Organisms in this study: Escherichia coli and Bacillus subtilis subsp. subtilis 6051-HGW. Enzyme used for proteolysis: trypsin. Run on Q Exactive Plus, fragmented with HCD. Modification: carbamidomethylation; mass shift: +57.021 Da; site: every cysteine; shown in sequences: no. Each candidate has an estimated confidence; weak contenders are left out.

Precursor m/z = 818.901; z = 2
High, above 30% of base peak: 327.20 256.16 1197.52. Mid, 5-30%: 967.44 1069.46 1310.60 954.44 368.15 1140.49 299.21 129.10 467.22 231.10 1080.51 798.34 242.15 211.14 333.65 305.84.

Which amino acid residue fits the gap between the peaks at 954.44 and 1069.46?
The difference is 115.02, which corresponds to aspartate (D), residue mass 115.03.

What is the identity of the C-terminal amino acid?
Aspartate, written D.

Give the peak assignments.
231.10  y2
368.15  y3
467.22  y4
798.34  y7
954.44  y9
1069.46  y10
1140.49  y11
1197.52  y12
1310.60  y13
256.16  b3
327.20  b4
299.21  a4
242.15  int AIG

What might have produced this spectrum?
AALAIGADGVMAEVHPD - high

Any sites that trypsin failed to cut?
No missed cleavages.

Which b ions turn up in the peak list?
b3 and b4.

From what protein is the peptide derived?
Protein AroA(G) (aroA, P39912, Bacillus subtilis), residues 310 to 326.

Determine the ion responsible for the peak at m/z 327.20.
The peak at m/z 327.20 comes from b4, that is, the first 4 residues (AALA), charge 1+.